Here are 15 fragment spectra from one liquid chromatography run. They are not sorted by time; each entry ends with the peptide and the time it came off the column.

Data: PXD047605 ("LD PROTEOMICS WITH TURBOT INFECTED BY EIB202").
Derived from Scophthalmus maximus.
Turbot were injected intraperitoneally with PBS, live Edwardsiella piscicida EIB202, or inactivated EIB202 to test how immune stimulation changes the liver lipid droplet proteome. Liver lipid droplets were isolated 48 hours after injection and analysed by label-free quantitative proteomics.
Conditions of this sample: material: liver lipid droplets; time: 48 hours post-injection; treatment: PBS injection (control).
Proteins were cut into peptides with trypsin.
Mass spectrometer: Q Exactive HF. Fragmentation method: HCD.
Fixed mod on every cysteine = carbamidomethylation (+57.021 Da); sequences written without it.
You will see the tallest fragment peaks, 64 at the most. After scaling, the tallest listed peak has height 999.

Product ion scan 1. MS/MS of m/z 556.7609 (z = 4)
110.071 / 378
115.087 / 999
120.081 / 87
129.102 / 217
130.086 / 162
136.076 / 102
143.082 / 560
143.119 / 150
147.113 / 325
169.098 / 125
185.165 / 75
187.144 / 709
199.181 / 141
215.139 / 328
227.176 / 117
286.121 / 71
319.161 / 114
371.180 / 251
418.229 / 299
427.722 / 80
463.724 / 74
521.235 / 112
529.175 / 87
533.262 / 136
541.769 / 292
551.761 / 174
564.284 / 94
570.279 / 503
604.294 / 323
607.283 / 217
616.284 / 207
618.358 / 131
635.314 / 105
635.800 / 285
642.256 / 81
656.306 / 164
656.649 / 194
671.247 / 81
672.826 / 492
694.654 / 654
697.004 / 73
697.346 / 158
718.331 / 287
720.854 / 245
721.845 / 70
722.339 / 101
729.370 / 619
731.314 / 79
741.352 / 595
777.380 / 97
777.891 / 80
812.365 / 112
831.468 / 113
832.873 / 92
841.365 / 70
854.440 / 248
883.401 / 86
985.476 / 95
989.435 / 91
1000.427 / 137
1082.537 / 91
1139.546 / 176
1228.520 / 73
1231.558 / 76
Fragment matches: 147.113 (y1 +K), 319.161 (y3 +GD), 418.229 (y4 +V), 533.262 (y5 +D), 604.294 (y6 +A), 741.352 (y7 +H), 371.180 (y7(2+)), 854.440 (y8 +I), 427.722 (y8(2+)), 985.476 (y9 +M), 1082.537 (y10 +P), 541.769 (y10(2+)), 1139.546 (y11 +G), 570.279 (y11(2+)), 635.800 (y12(2+) +M), 720.854 (y14(2+) +GI), 564.284 (y16(3+) +HL), 656.306 (y18(3+) +M(ox)E), 694.654 (y19(3+) +D), 718.331 (y20(3+) +A), 143.082 (b2 +AA), 671.247 (b6), 129.102 (y1-H2O), 130.086 (y1-NH3), 115.087 (a2), 286.121 (int(MGP)), 529.175 (int(DM(ox)EH)), 110.071 (immonium H)
Putative peptide: AADM(ox)EHLGIMGPMIHADVGDK - 0.99
Recorded at 39.1 min

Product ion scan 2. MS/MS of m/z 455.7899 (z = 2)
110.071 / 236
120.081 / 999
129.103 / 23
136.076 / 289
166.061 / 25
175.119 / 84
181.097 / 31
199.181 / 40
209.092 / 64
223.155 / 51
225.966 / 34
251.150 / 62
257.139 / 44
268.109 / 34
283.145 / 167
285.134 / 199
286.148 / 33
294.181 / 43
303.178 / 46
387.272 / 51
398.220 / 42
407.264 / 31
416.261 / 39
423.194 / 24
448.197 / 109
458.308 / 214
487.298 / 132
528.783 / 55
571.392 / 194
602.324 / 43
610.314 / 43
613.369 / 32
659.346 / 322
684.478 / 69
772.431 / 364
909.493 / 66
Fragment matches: 175.119 (y1 +R), 387.272 (y3 +VL), 458.308 (y4 +A), 571.392 (y5 +L), 684.478 (y6 +I), 209.092 (b2-H2O)
Putative peptide: EPILAVLR - 0.99
Likely co-fragmented peptide: FYFHLGDALQR, charge 3, m/z 456.23; its peaks: 303.178 (y2), 416.261 (y3), 487.298 (y4), 602.324 (y5), 659.346 (y6), 772.431 (y7), 909.493 (y8)
Recorded at 48.1 min

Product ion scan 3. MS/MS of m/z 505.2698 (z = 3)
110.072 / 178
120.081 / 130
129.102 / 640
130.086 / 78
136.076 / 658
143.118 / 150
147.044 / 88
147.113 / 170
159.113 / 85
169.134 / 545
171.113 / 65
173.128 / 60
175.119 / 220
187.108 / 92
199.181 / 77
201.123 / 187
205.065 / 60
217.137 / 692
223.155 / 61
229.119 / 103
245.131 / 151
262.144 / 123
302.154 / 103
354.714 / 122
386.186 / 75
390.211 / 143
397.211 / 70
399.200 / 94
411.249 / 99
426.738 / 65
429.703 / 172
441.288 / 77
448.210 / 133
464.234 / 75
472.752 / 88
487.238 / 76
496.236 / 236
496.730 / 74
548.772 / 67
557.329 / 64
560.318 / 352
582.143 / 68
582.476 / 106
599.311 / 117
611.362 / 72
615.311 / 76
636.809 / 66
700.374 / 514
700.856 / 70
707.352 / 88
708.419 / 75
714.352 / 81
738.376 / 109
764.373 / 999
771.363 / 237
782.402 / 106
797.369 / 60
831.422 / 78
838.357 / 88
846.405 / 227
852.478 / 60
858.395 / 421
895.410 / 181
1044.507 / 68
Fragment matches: 147.113 (y1 +K), 262.144 (y2 +D), 399.200 (y3 +H), 599.311 (y5 +SL), 714.352 (y6 +D), 771.363 (y7 +G), 386.186 (y7(2+)), 858.395 (y8 +S), 429.703 (y8(2+)), 1044.507 (y10 +SV), 636.809 (y12(2+) +DL), 700.856 (y13(2+) +K), 557.329 (b5), 129.102 (y1-H2O), 130.086 (y1-NH3), 110.072 (immonium H)
Putative peptide: LKDLSVSGDSLHDK - 0.90
Recorded at 11.7 min

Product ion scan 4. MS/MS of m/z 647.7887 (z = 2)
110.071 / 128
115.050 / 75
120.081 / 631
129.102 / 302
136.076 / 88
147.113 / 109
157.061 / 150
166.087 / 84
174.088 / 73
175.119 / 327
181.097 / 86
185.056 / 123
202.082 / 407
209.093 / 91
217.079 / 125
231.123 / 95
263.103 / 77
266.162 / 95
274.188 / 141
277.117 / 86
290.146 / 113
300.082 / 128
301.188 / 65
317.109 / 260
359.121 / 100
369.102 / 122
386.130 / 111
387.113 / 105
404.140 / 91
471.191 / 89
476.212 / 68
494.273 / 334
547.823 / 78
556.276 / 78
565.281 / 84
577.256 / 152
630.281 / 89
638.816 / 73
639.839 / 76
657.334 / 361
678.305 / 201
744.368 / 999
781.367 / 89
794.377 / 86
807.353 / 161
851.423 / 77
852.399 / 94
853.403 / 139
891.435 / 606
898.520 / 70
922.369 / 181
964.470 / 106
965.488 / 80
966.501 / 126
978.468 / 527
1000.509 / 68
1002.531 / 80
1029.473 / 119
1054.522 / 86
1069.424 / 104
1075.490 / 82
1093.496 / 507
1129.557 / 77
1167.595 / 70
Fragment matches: 175.119 (y1 +R), 274.188 (y2 +V), 494.273 (y4 +GY), 657.334 (y5 +Y), 744.368 (y6 +S), 891.435 (y7 +F), 978.468 (y8 +S), 1093.496 (y9 +D), 202.082 (b2 +SN), 317.109 (b3 +D), 404.140 (b4 +S), 1075.490 (y9-H2O), 185.056 (b2-NH3), 300.082 (b3-NH3), 386.130 (b4-H2O), 387.113 (b4-NH3), 174.088 (a2), 120.081 (immonium F), 136.076 (immonium Y)
Putative peptide: SNDSFSYGYVR - 0.99
Recorded at 23.8 min

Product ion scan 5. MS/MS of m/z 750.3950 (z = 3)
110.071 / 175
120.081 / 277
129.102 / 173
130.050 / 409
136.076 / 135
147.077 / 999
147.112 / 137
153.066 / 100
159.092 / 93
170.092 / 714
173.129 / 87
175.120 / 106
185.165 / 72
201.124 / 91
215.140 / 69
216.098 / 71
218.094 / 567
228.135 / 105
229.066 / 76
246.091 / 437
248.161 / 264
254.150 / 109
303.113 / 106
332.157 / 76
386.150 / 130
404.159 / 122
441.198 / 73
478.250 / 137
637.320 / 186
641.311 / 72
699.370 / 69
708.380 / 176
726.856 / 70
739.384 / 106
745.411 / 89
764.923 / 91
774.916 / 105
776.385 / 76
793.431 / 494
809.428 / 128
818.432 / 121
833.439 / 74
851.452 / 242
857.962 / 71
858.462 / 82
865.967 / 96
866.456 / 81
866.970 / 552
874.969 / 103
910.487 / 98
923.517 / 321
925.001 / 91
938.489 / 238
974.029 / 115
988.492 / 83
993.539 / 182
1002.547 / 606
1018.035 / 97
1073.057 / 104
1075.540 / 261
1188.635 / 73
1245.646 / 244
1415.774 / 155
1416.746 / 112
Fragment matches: 147.112 (y1 +K), 248.161 (y2 +T), 478.250 (y4 +TE), 641.311 (y5 +Y), 851.452 (y7 +PL), 938.489 (y8 +S), 1075.540 (y9 +H), 1188.635 (y10 +L), 1245.646 (y11 +G), 1415.774 (y13 +GL), 708.380 (y13(2+)), 764.923 (y14(2+) +L), 793.431 (y15(2+) +G), 866.970 (y16(2+) +F), 923.517 (y17(2+) +L), 974.029 (y18(2+) +T), 1002.547 (y19(2+) +G), 246.091 (b2 +NM), 303.113 (b3 +G), 404.159 (b4 +T), 129.102 (y1-H2O), 833.439 (y7-H2O), 699.370 (y13-H2O(2+)), 857.962 (y16-H2O(2+)), 858.462 (y16-NH3(2+)), 993.539 (y19-H2O(2+)), 229.066 (b2-NH3), 386.150 (b4-H2O), 739.384 (b15-H2O(2+)), 218.094 (a2), 215.140 (int(TL)), 228.135 (int(GLG)), 110.071 (immonium H), 120.081 (immonium F), 136.076 (immonium Y)
Putative peptide: NMGTLFGLGLGLHSPLYTETK - 0.99
Recorded at 72.7 min

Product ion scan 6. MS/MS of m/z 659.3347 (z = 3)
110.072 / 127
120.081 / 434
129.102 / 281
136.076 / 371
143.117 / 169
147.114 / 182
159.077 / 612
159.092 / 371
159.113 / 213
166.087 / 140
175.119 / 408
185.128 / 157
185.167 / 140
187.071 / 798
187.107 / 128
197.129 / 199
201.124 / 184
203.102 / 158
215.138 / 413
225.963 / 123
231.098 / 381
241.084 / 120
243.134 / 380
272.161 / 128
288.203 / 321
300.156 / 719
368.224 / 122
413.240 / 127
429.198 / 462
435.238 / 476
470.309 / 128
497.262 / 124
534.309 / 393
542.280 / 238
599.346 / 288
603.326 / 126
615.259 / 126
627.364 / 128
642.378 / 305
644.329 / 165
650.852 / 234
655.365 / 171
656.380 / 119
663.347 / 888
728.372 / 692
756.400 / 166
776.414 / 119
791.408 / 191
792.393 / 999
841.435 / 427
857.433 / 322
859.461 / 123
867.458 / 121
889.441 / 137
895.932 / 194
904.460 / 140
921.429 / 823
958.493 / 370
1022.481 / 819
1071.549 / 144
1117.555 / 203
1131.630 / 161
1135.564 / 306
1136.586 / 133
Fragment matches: 175.119 (y1 +R), 288.203 (y2 +I), 435.238 (y3 +M(ox)), 534.309 (y4 +V), 663.347 (y5 +E), 792.393 (y6 +E), 921.429 (y7 +E), 1022.481 (y8 +T), 1135.564 (y9 +L), 187.071 (b2 +DA), 300.156 (b3 +L), 429.198 (b4 +E), 542.280 (b5 +L), 841.435 (b8 +EGL), 470.309 (y4-CH4SO), 857.433 (y7-CH4SO), 1117.555 (y9-H2O), 644.329 (y11-H2O(2+)), 159.077 (a2), 272.161 (a3), 185.128 (int(AL)), 197.129 (int(LT-H2O)), 203.102 (int(TE-CO)), 215.138 (int(LT)), 231.098 (int(TE)), 243.134 (int(LE)), 413.240 (int(LEGL))
Putative peptide: DALELEGLLTEEEVM(ox)IR - 0.99
Recorded at 77.2 min

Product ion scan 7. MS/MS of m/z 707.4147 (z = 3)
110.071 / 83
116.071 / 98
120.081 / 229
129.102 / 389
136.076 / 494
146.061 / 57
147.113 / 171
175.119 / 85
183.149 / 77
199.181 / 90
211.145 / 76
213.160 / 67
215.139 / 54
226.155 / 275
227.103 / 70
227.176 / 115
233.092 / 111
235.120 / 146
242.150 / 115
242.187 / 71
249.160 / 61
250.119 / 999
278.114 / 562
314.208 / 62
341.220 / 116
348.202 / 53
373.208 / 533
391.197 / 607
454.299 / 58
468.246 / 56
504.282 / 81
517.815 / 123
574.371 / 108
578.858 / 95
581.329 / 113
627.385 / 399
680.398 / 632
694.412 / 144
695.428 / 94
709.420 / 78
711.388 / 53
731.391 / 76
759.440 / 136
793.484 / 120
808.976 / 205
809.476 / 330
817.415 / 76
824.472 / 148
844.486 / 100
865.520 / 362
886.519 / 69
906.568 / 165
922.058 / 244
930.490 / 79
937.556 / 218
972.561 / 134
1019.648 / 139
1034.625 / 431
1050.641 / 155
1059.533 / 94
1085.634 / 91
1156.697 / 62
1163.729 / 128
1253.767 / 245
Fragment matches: 147.113 (y1 +K), 373.208 (y3 +PE), 680.398 (y6 +PPL), 793.484 (y7 +I), 906.568 (y8 +I), 1019.648 (y9 +I), 578.858 (y10(2+) +H), 1253.767 (y11 +P), 627.385 (y11(2+)), 759.440 (y13(2+) +TY), 808.976 (y14(2+) +V), 865.520 (y15(2+) +L), 922.058 (y16(2+) +L), 278.114 (b2 +NY), 391.197 (b3 +L), 504.282 (b4 +L), 129.102 (y1-H2O), 250.119 (a2), 183.149 (int(IP-CO)), 199.181 (int(LL-CO)), 211.145 (int(IP)), 213.160 (int(LV)), 227.103 (int(PE)), 227.176 (int(LL)), 235.120 (int(PH)), 314.208 (int(LVT)), 348.202 (int(PHI)), 574.371 (int(PHIII)), 110.071 (immonium H), 136.076 (immonium Y), 809.476 (y14(2+) 13C)
Putative peptide: NYLLVTYPHIIIPPLPEK - 0.90
Recorded at 75.0 min

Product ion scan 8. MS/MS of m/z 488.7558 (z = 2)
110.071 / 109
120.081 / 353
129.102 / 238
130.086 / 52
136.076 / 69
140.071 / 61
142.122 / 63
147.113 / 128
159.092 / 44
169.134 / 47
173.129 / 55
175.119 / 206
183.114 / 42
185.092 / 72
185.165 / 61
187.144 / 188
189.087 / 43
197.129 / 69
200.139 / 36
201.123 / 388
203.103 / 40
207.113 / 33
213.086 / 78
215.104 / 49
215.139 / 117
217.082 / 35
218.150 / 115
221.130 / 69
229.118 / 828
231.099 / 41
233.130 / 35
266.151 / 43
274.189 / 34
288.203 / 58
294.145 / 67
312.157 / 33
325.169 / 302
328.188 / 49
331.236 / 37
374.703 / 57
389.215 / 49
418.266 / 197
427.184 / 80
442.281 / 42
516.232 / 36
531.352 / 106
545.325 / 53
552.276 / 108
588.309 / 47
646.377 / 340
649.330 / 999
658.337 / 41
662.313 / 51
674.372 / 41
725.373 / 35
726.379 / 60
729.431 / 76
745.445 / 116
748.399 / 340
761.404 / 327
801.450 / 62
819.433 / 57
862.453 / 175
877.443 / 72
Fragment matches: 175.119 (y1 +R), 389.215 (y3 +VD), 552.276 (y4 +Y), 649.330 (y5 +P), 325.169 (y5(2+)), 748.399 (y6 +V), 374.703 (y6(2+)), 877.443 (y7 +E), 229.118 (b2 +VE), 328.188 (b3 +V), 588.309 (b5 +PY), 201.123 (a2), 169.134 (int(VP-CO)), 197.129 (int(VP)), 215.104 (int(VD)), 136.076 (immonium Y)
Putative peptide: VEVPYVDR - 0.90
Recorded at 25.6 min

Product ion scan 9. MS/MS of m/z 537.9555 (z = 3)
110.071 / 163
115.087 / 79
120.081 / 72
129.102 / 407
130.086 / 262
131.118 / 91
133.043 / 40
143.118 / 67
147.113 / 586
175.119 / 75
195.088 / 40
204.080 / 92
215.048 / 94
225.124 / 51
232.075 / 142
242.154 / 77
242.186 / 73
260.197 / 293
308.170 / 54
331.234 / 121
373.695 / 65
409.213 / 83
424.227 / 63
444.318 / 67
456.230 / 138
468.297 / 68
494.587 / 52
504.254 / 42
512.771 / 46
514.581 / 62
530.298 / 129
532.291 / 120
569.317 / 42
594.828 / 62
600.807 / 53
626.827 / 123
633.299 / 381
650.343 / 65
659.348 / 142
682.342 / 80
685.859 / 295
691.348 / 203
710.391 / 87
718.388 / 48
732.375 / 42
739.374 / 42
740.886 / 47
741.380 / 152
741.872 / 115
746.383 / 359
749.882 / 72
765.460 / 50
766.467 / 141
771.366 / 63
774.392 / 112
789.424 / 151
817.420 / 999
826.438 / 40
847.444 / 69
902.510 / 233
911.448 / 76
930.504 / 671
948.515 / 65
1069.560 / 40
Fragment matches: 147.113 (y1 +K), 260.197 (y2 +L), 826.438 (y7), 1069.560 (y9 +DK), 600.807 (y10(2+) +M), 685.859 (y12(2+) +GL), 749.882 (y13(2+) +Q), 242.154 (b2 +IQ), 129.102 (y1-H2O), 130.086 (y1-NH3), 242.186 (y2-H2O), 740.886 (y13-H2O(2+)), 741.380 (y13-NH3(2+)), 225.124 (b2-NH3), 110.071 (immonium H)
Putative peptide: IQGLMDKNDHSLLK - 0.99
Likely co-fragmented peptide: RFAEEIALK, charge 2, m/z 538.81; its peaks: 331.234 (y3), 444.318 (y4), 504.254 (b4), 633.299 (b5), 746.383 (b6), 817.420 (b7), 930.504 (b8)
Recorded at 21.1 min

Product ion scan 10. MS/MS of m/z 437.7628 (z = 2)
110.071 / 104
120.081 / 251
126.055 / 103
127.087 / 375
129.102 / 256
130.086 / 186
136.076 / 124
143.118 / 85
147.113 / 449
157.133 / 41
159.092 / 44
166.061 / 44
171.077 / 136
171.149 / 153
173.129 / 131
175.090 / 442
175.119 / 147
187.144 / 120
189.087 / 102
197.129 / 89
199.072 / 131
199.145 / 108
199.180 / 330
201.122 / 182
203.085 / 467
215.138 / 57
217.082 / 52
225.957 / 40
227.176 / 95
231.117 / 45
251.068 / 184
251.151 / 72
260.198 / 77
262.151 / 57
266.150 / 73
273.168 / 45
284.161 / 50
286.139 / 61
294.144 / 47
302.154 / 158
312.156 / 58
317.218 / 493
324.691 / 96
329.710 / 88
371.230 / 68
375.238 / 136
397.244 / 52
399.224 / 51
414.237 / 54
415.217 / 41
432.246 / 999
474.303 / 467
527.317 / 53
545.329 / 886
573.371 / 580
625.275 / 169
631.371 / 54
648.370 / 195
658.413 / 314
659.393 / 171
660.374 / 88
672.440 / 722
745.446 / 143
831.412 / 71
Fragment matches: 175.119 (y1 +R), 262.151 (y2 +S), 375.238 (y3 +L), 474.303 (y4 +V), 573.371 (y5 +V), 672.440 (y6 +V), 203.085 (b2 +MA), 302.154 (b3 +V), 175.090 (a2)
Putative peptide: MAVVVLSR - 0.99
Likely co-fragmented peptide: ESILDGLK, charge 2, m/z 437.75; its peaks: 147.113 (y1), 217.082 (b2), 260.198 (y2), 317.218 (y3), 432.246 (y4), 545.329 (y5), 658.413 (y6), 745.446 (y7)
Recorded at 29.5 min

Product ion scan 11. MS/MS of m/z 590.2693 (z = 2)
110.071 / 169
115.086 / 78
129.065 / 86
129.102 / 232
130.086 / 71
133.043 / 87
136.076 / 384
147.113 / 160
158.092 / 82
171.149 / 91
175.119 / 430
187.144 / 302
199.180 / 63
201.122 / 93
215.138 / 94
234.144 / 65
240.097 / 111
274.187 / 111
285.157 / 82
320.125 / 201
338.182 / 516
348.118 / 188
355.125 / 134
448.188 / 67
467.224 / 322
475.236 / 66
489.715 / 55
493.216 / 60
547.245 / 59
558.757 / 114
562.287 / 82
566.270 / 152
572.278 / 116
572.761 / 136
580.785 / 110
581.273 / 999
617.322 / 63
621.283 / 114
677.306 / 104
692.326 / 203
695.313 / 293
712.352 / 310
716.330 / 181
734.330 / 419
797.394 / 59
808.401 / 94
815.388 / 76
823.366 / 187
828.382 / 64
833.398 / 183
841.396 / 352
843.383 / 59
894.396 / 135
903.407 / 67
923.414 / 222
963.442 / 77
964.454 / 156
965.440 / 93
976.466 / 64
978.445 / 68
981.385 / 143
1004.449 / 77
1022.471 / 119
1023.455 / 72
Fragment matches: 175.119 (y1 +R), 338.182 (y2 +Y), 566.270 (y4 +NN), 695.313 (y5 +E), 808.401 (y6 +L), 923.414 (y7 +D), 158.092 (y1-NH3), 677.306 (y5-H2O), 240.097 (b2-NH3), 355.125 (b3-NH3), 467.224 (b4-H2O), 581.273 (parent-H2O(2+)), 136.076 (immonium Y)
Putative peptide: QQDLENNYR - 0.90
Recorded at 6.8 min

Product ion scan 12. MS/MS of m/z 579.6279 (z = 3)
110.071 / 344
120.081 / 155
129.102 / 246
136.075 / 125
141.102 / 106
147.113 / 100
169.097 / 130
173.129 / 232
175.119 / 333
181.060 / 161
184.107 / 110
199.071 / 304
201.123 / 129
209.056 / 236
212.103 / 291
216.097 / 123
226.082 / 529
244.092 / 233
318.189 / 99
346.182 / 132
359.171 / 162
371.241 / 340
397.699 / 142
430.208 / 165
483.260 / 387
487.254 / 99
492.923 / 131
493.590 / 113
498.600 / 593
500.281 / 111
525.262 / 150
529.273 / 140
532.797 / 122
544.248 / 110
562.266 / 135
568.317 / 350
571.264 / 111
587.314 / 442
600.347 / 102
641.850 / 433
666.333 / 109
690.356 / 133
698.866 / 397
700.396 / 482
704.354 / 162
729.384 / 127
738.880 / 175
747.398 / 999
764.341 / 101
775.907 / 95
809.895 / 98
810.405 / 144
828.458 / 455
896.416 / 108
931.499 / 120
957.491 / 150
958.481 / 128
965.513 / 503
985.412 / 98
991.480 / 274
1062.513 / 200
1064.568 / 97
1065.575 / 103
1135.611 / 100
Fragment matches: 175.119 (y1 +R), 371.241 (y3 +PV), 500.281 (y4 +E), 587.314 (y5 +S), 700.396 (y6 +L), 828.458 (y7 +Q), 965.513 (y8 +H), 483.260 (y8(2+)), 1064.568 (y9 +V), 532.797 (y9(2+)), 1135.611 (y10 +A), 568.317 (y10(2+)), 641.850 (y11(2+) +F), 698.866 (y12(2+) +N), 747.398 (y13(2+) +P), 498.600 (y13(3+)), 244.092 (b2 +EN), 690.356 (y12-NH3(2+)), 738.880 (y13-NH3(2+)), 226.082 (b2-H2O), 216.097 (a2), 173.129 (int(LS-CO)), 184.107 (int(NP-CO)), 201.123 (int(LS)), 212.103 (int(NP)), 359.171 (int(PNF)), 430.208 (int(PNFA)), 529.273 (int(PNFAV)), 666.333 (int(PNFAVH)), 110.071 (immonium H), 120.081 (immonium F), 1065.575 (y9 13C)
Putative peptide: ENPNFAVHQLSEPVR - 0.99
Recorded at 26.7 min

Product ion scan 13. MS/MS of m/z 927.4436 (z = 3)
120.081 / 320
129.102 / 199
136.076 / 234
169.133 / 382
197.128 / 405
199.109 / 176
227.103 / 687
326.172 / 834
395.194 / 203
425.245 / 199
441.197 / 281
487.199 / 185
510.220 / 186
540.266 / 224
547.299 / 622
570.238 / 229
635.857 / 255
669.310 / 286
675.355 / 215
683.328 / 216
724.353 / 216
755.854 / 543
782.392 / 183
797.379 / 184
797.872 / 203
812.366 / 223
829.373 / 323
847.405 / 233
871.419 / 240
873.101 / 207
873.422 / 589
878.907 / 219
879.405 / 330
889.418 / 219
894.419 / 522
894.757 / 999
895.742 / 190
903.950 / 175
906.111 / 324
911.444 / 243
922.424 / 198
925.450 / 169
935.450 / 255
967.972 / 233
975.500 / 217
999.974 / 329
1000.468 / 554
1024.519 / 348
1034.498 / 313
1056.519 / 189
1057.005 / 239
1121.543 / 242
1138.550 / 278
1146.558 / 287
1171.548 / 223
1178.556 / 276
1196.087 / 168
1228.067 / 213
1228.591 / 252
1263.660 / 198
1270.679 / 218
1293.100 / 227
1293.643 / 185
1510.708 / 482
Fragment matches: 395.194 (y3 +M(ox)TK), 510.220 (y4 +D), 724.353 (y6 +TI), 871.419 (y7 +F), 1034.498 (y8 +Y), 1171.548 (y9 +H), 1510.708 (y12 +PNQ), 755.854 (y12(2+)), 829.373 (y13(2+) +M(ox)), 878.907 (y14(2+) +V), 935.450 (y15(2+) +I), 999.974 (y16(2+) +E), 1056.519 (y17(2+) +I), 1178.556 (y19(2+) +DE), 1228.067 (y20(2+) +V), 894.419 (y22(3+) +PE), 197.128 (b2 +VP), 326.172 (b3 +E), 425.245 (b4 +V), 540.266 (b5 +D), 669.310 (b6 +E), 782.392 (b7 +I), 911.444 (b8 +E), 1024.519 (b9 +I), 129.102 (y1-H2O), 797.379 (y13-CH4SO(2+)), 967.972 (y16-CH4SO(2+)), 1196.087 (y20-CH4SO(2+)), 169.133 (a2), 906.111 (parent-CH4SO(3+)), 199.109 (int(PE-CO)), 227.103 (int(PE)), 441.197 (int(PEVD)), 487.199 (int(M(ox)PNQ)), 570.238 (int(PEVDE)), 683.328 (int(PEVDEI)), 120.081 (immonium F), 136.076 (immonium Y), 879.405 (y14(2+) 13C), 894.757 (y22(3+) 13C), 1000.468 (y16(2+) 13C)
Putative peptide: VPEVDEIEIVM(ox)PNQHYFTIDM(ox)TK - 0.99
Recorded at 58.5 min

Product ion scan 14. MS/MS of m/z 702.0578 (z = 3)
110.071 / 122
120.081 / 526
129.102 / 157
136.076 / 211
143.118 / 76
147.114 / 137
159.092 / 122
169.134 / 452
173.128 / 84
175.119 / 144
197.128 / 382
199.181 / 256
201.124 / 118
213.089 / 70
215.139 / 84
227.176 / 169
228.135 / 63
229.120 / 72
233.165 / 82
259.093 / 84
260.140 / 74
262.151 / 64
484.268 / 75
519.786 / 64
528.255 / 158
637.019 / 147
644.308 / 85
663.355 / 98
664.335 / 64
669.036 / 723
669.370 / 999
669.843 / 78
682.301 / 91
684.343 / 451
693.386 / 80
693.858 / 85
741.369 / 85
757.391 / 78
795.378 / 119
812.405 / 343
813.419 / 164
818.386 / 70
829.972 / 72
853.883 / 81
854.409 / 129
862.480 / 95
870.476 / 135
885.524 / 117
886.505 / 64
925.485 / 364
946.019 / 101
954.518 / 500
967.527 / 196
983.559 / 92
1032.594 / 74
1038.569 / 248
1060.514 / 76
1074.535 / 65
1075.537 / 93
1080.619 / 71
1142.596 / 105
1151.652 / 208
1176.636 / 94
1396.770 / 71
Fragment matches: 175.119 (y1 +R), 262.151 (y2 +S), 528.255 (y4 +HE), 684.343 (y6 +GV), 812.405 (y7 +Q), 925.485 (y8 +L), 1038.569 (y9 +I), 519.786 (y9(2+)), 1151.652 (y10 +L), 862.480 (y15(2+)), 954.518 (y17(2+) +PS), 669.036 (y18(3+) +P), 197.128 (b2 +VP), 795.378 (y7-NH3), 169.134 (a2), 644.308 (int(PSVTQM)), 110.071 (immonium H), 669.370 (y18(3+) 13C)
Putative peptide: VPPSVTQMLLILQGVHESR - 0.99
Recorded at 77.3 min

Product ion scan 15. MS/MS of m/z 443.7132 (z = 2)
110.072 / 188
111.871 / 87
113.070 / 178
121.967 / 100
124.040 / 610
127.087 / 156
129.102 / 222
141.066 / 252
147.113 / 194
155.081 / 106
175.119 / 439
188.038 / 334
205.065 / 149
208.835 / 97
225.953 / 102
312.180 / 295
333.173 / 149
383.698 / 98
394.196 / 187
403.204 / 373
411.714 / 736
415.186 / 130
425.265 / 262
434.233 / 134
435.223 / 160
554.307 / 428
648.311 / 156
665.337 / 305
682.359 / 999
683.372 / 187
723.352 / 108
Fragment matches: 175.119 (y1 +R), 312.180 (y2 +H), 425.265 (y3 +L), 554.307 (y4 +E), 682.359 (y5 +Q), 205.065 (b2 +GM(ox)), 665.337 (y5-NH3), 333.173 (y5-NH3(2+)), 141.066 (b2-CH4SO), 648.311 (b6-CH4SO), 411.714 (parent-CH4SO(2+)), 110.072 (immonium H)
Putative peptide: GM(ox)QELHR - 0.99
Recorded at 4.4 min